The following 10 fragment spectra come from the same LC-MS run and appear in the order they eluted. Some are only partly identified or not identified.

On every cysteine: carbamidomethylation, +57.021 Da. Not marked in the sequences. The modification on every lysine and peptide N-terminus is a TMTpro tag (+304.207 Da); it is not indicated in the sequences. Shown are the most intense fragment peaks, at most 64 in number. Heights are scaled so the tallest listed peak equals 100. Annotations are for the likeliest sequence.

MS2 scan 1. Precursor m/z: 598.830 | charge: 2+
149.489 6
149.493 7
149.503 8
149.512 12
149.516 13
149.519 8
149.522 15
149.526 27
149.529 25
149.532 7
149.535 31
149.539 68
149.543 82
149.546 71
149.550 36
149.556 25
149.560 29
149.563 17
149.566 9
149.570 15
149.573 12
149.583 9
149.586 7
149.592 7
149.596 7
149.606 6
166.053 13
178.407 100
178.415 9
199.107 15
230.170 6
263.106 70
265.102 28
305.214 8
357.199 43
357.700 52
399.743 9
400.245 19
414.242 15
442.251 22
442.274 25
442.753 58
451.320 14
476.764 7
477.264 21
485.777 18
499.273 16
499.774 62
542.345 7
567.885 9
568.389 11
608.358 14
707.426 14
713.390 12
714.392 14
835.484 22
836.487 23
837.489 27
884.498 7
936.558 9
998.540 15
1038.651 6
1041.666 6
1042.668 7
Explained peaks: 263.106: y2+; 836.487: b5+ isotope; 835.484: b5+; 199.107: y2-CH4SO+; 707.426: b4+; 608.358: b3+; 166.053: y1+; 305.214: whole tag
Leading candidate: TTTVQVPM[Oxidation]
Confidence in the match: medium, 65%
Lower-ranked matches: none of these (very low, 35%)
Neutral mass: 1195.645 Da

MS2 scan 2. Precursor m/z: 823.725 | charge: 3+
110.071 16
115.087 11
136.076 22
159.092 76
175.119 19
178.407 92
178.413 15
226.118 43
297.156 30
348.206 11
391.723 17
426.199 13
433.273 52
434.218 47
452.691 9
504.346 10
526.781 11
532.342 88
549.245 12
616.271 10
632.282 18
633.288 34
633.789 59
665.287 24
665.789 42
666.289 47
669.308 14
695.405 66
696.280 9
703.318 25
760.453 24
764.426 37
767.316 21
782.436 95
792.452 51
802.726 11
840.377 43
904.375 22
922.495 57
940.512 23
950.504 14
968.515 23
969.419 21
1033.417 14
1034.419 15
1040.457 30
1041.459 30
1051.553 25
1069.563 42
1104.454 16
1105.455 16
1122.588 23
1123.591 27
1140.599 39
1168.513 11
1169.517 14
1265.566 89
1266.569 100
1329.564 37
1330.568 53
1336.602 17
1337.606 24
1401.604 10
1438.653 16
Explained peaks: 1266.569: y11-CH4SO+ isotope; 782.436: b4+; 1265.566: y11-CH4SO+; 532.342: b2+; 159.092: immonium W; 695.405: b3+; 1330.568: y11+ isotope; 433.273: b1+; 434.218: y3+; 226.118: internal PQ; 840.377: y7-CH4SO+; 1069.563: b6+; 1140.599: b7+; 1329.564: y11+; 764.426: b4-H2O+; 633.288: y11-CH4SO++; 297.156: internal APQ; 1041.459: y9-CH4SO+ isotope; 1040.457: y9-CH4SO+; 1123.591: b7-H2O+ isotope; 703.318: y6-CH4SO+; 1051.553: b6-H2O+; 665.287: y11++; 1337.606: y12-CH4SO+ isotope; 968.515: b5+; 1122.588: b7-H2O+; 136.076: immonium Y; 904.375: y7+; 969.419: y16++; 767.316: y6+; 175.119: y1+; 632.282: y5-CH4SO+; 1336.602: y12-CH4SO+; 110.071: immonium H; 1105.455: y9+ isotope; 1104.454: y9+; 1034.419: y8+ isotope; 1169.517: y10-CH4SO+ isotope; 950.504: b5-H2O+; 1033.417: y8+; 426.199: internal PQAE; 549.245: y4+; 1168.513: y10-CH4SO+; 504.346: a2+; 452.691: y7++; 696.280: y5+
Leading candidate: QVYSWTAPQAEHAM[Oxidation]DCVR
Confidence in the match: high, 99%
Monoisotopic mass: 2468.1538 Da | Bonds covered: 15 of 17 | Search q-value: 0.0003 | Source protein: Clustered mitochondria protein homolog (CLUH, O75153) | Protein's organism: Homo sapiens | Neutral mass: 2468.153 Da

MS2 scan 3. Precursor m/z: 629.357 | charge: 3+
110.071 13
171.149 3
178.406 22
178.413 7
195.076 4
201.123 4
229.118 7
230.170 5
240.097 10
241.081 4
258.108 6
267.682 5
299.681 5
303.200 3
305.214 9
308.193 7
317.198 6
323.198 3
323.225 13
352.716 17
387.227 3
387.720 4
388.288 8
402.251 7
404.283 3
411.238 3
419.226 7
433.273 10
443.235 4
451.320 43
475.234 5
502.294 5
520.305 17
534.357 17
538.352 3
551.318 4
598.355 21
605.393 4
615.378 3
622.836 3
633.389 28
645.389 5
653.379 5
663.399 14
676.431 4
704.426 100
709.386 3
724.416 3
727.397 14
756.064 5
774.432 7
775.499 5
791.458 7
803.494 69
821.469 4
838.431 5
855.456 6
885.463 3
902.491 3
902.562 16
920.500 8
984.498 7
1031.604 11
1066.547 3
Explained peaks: 704.426: b4+; 803.494: b5+; 451.320: y1+; 633.389: b3+; 598.355: y2+; 534.357: y2-CH4SO+; 520.305: b2+; 902.562: b6+; 727.397: y3+; 663.399: y3-CH4SO+; 1031.604: b7+; 240.097: internal EQ-H2O; 433.273: b1+; 305.214: whole tag; 920.500: y5-CH4SO+; 229.118: internal VE; 791.458: y4-CH4SO+; 984.498: y5+; 419.226: y4-H2O++; 855.456: y4+; 258.108: internal EQ; 299.681: y2++; 838.431: y4-NH3+; 267.682: y2-CH4SO++; 775.499: a5+; 502.294: b2-H2O+; 605.393: a3+; 676.431: a4+; 201.123: internal SL; 709.386: y3-H2O+; 615.378: b3-H2O+; 1066.547: y6-NH3+
Leading candidate: QSLAVVEQEM[Oxidation]K
Confidence in the match: high, 99%
Monoisotopic mass: 1885.0476 Da | Bonds covered: 10 of 10 | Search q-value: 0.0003 | Source protein: 26S proteasome non-ATPase regulatory subunit 6 (PSMD6, Q15008) | Protein's organism: Homo sapiens | Neutral mass: 1885.049 Da

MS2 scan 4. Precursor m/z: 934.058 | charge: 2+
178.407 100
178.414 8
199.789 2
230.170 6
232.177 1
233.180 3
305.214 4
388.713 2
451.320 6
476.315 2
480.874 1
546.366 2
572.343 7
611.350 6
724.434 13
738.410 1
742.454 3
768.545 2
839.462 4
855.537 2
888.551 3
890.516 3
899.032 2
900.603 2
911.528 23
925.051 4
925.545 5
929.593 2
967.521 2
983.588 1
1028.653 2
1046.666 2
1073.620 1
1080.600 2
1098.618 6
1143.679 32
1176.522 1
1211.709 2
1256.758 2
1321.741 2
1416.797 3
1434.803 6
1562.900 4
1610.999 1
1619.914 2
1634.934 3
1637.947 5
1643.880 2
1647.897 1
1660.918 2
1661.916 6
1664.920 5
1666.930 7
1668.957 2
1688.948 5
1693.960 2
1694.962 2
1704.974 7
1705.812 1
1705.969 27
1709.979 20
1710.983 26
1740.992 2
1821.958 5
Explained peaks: 1143.679: b8+; 724.434: y3+; 572.343: b8++; 451.320: y1+; 611.350: y2+; 925.545: parent-NH3++; 925.051: parent-H2O++; 839.462: y4+; 305.214: whole tag; 1416.797: b10+; 967.521: y5+; 1321.741: y9+; 1080.600: y6+; 1256.758: b9+; 1028.653: b7+; 900.603: b6+; 546.366: b2+
Leading candidate: GR[Dimethyl]GALLQDICK
Confidence in the match: fairly high, 90%
Monoisotopic mass: 1866.1006 Da | Bonds covered: 7 of 10 | Source protein: WAS/WASL-interacting protein family member 2 (WIPF2, Q8TF74) | Protein's organism: Homo sapiens | Neutral mass: 1866.101 Da

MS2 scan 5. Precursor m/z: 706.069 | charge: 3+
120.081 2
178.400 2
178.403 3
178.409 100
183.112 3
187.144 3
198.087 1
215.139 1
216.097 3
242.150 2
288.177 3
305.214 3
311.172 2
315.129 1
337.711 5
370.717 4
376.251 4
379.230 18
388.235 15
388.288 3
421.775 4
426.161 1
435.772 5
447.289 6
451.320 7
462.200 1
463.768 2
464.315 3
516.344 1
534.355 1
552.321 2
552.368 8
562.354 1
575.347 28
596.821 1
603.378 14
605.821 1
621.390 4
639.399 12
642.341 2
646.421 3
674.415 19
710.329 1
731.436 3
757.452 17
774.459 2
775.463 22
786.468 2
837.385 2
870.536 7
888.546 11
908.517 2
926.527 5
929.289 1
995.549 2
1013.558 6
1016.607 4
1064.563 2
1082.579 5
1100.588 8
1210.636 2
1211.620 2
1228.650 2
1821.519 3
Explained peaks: 575.347: b3+; 775.463: b5+; 674.415: b4+; 757.452: b5-H2O+; 639.399: y3+; 888.546: b6+; 552.368: y2+; 1100.588: y8+; 870.536: b6-H2O+; 451.320: y1+; 1013.558: y7+; 447.289: b2+; 1082.579: y8-H2O+; 926.527: y6+; 376.251: b1+; 1016.607: b7+; 621.390: y3-H2O+; 305.214: whole tag; 216.097: internal QS; 646.421: a4+; 187.144: internal TI-CO; 995.549: y7-H2O+; 908.517: y6-H2O+; 120.081: immonium F; 786.468: y4+; 463.768: y6++; 1228.650: y9+; 1210.636: y9-H2O+; 1211.620: y9-NH3+; 242.150: internal IQ; 198.087: internal QS-H2O; 605.821: y9-H2O++; 315.129: internal SSGT[Dehydrated]; 534.355: y2-H2O+; 215.139: internal TI
Leading candidate: AAQVTIQSSGT[Dehydrated]FSTK
Confidence in the match: fairly high, 85%
Lower-ranked matches: none of these (very low, 15%)
Monoisotopic mass: 2115.1821 Da | Bonds covered: 13 of 14 | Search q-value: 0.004 | Source protein: Alpha-2-macroglobulin (A2M, Q7SIH1) | Protein's organism: Bos taurus | Neutral mass: 2115.185 Da

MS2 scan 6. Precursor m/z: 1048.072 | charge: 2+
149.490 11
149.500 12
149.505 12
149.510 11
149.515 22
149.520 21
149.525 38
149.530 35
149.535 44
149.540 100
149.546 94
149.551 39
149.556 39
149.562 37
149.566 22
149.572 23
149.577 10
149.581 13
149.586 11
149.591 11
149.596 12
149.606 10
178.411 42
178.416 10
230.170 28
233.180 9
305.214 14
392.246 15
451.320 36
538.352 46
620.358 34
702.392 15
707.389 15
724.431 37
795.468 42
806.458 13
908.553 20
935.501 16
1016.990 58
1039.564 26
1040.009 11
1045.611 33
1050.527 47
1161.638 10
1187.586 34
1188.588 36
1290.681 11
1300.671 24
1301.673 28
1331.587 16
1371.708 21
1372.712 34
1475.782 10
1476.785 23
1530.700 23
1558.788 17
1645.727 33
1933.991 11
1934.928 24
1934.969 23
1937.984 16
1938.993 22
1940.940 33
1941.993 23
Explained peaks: 1050.527: b7+; 538.352: y2+; 795.468: y4+; 724.431: y3+; 1188.588: b8+ isotope; 451.320: y1+; 1187.586: b8+; 1372.712: b10+ isotope; 620.358: b3+; 1045.611: y6+; 1301.673: b9+ isotope; 1039.564: parent-NH3++; 1300.671: b9+; 1371.708: b10+; 908.553: y5+; 935.501: b6+; 392.246: b1+; 707.389: b4+; 305.214: whole tag; 806.458: b5+; 1475.782: y10+
Leading candidate: SIDSVEDHLAWSK
Confidence in the match: high, 99%
Monoisotopic mass: 2094.1243 Da | Bonds covered: 11 of 12 | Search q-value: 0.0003 | Source protein: Peroxiredoxin-6 (PRDX6, P30041) | Protein's organism: Homo sapiens | Neutral mass: 2094.129 Da

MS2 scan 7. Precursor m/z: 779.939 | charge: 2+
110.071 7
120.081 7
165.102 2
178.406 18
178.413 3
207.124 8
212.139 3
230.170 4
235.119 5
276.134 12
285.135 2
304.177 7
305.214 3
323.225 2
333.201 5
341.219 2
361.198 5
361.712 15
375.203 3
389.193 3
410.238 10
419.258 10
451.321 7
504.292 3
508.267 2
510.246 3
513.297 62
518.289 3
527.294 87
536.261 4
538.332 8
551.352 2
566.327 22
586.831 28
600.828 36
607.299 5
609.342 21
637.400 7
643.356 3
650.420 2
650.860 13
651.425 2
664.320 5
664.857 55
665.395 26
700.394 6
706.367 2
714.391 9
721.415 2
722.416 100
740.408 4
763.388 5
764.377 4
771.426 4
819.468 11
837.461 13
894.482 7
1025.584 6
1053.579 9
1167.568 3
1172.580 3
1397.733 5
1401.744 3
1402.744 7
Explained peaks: 722.416: b4+; 527.294: b7++; 664.857: b9++; 600.828: b8++; 665.395: b3+; 566.327: b2+; 837.461: y7+; 276.134: internal FQ; 819.468: b5+; 419.258: b1+; 714.391: b10++; 1053.579: b7+; 207.124: internal PH-CO; 538.332: a2+; 894.482: y8+; 110.071: immonium H; 637.400: a3+; 120.081: immonium F; 1025.584: a7+; 235.119: internal PH; 607.299: internal PPHFQ; 740.408: y6+; 771.426: parent-NH3++; 510.246: internal PHFQ; 389.193: internal GPPH; 305.214: whole tag; 518.289: b7-H2O++; 643.356: y5+; 375.203: internal FQV; 341.219: y3-H2O+; 285.135: internal HF; 706.367: internal PPHFQV
Leading candidate: NFVGPPHFQVI
Confidence in the match: high, 99%
Monoisotopic mass: 1557.8628 Da | Bonds covered: 10 of 10 | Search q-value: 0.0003 | Source protein: Cytoplasmic FMR1-interacting protein 1 (CYFIP1, Q7L576) | Protein's organism: Homo sapiens | Neutral mass: 1557.863 Da

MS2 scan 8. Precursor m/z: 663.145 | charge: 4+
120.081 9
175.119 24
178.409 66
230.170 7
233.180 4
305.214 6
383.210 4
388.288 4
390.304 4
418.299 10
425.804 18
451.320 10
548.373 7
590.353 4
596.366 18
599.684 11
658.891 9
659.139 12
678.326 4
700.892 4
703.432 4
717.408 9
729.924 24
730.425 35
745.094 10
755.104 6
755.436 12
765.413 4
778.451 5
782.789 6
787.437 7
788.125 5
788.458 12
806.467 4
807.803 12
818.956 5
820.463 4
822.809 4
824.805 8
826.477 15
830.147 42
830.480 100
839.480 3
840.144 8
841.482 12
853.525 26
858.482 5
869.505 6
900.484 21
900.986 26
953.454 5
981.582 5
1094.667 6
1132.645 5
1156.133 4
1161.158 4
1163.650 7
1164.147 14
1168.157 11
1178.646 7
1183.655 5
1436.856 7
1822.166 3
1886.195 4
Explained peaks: no assignments
Leading candidate: unidentified
Neutral mass: 2648.551 Da

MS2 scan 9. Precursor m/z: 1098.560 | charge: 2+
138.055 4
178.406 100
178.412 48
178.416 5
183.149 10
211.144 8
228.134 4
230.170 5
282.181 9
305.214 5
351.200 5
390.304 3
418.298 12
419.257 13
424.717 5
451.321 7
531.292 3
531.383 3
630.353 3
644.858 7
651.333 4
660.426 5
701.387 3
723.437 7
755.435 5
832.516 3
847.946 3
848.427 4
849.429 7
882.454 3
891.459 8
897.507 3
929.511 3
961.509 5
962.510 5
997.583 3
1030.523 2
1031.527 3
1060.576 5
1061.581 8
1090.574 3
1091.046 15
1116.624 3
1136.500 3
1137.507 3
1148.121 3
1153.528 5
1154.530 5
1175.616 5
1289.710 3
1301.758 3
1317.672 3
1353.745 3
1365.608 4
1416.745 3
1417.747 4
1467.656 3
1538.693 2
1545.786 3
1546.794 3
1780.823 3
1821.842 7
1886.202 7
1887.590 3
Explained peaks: 419.257: b1+; 962.510: b6+ isotope; 305.214: whole tag; 1060.576: b7+; 961.509: b6+; 1417.747: b10+ isotope; 848.427: b5+; 651.333: y6+; 1416.745: b10+; 1546.794: b11+ isotope; 897.507: b6-CH4SO+; 630.353: b3+; 1545.786: b11+; 701.387: b4+
Leading candidate: NPNAM[Oxidation]LVNLEEPLASTY
Confidence in the match: fairly high, 85%
Lower-ranked matches: none of these (very low, 15%)
Monoisotopic mass: 2195.1105 Da | Bonds covered: 8 of 16 | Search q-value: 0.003 | Source protein: Ras GTPase-activating-like protein IQGAP1 (IQGAP1, P46940) | Protein's organism: Homo sapiens | Neutral mass: 2195.105 Da

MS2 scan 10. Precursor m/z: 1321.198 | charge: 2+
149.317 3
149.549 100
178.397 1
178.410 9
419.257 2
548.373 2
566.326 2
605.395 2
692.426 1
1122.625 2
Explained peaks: 566.326: b2+; 419.257: b1+; 1122.625: y7+; 605.395: y3+; 548.373: y2+; 692.426: y4+
Leading candidate: NFPPDQLTSSGAPFWSGPK
Confidence in the match: fairly high, 90%
Monoisotopic mass: 2640.3833 Da | Bonds covered: 6 of 18 | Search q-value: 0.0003 | Source protein: Ubiquitin-like modifier-activating enzyme 1 (UBA1, P22314) | Protein's organism: Homo sapiens | Neutral mass: 2640.381 Da

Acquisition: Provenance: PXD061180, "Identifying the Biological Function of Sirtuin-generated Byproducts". organism=Homo sapiens. The sample: strain: HCT116; material: cell lysate; extract: soluble fraction after 48-58 °C heat gradient; multiplexed treatments: water control, O-acetyl-ADP-ribose, ADP-ribose, nicotinamide, NAD, AMP (1 mM each). The digestion used trypsin. How were the spectra acquired? On Orbitrap Fusion Lumos, using HCD.